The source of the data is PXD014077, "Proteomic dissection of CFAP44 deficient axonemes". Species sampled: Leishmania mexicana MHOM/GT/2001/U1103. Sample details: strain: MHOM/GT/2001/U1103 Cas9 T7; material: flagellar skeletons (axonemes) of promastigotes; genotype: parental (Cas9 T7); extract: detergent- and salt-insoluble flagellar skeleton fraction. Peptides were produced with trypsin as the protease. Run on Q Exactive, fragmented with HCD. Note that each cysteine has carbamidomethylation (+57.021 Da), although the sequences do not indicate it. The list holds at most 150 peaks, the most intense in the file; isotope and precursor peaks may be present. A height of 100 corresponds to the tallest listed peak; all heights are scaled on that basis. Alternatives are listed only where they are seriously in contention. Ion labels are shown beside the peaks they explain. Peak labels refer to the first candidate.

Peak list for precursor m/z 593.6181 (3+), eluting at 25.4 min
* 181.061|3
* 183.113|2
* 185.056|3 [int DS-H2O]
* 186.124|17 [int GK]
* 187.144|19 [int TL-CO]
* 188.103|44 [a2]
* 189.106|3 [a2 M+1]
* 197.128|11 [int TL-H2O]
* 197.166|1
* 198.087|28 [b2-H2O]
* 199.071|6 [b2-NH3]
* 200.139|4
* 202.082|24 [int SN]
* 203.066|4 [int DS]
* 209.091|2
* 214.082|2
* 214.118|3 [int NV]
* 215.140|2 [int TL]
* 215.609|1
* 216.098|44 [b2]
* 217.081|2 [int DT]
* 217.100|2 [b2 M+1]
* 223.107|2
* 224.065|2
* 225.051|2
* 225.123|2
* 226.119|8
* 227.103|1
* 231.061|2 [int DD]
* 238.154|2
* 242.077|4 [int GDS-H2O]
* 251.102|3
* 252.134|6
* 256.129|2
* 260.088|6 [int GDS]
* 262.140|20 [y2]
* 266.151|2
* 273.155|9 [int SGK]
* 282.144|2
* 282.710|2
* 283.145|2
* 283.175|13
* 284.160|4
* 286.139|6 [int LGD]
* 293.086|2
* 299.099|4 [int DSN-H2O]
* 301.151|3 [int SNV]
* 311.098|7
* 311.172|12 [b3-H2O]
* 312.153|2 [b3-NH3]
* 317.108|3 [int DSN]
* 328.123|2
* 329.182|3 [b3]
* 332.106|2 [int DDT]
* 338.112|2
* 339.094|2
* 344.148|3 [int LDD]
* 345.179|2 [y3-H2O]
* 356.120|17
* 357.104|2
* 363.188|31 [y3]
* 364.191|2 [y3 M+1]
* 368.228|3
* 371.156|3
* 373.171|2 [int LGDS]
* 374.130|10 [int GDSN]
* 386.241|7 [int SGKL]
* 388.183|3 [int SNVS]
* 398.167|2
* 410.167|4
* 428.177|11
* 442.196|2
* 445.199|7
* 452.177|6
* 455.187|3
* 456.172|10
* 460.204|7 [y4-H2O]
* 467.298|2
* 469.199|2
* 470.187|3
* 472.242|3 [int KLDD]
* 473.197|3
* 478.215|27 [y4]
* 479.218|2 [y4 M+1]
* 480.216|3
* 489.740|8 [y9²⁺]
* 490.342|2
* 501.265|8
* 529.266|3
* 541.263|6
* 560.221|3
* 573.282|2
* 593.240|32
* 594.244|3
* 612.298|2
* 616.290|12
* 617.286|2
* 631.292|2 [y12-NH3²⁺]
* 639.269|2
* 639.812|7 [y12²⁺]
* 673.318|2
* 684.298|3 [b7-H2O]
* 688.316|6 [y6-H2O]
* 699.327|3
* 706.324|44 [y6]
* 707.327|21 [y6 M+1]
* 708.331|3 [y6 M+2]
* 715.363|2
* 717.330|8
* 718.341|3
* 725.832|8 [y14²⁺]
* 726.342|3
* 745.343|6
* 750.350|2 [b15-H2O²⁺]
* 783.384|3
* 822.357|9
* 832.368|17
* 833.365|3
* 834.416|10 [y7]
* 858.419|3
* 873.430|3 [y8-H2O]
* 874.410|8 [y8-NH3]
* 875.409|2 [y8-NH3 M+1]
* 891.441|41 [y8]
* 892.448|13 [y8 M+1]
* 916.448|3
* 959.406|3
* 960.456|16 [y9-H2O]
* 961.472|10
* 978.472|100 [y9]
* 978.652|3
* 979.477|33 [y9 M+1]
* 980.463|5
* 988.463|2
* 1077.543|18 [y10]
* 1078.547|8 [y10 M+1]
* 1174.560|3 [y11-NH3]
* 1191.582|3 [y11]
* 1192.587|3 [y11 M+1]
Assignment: NTLGDSNVSGKLDDTDK
Conf.: 99%
Molecular formula: C71H119N21O32 | Theoretical neutral mass: 1777.8330 Da | Error: -0.3 ppm | Matched intensity: 70% | Order not shown by the fragments: N1-T2, G4-D5, L12-D13, D16-K17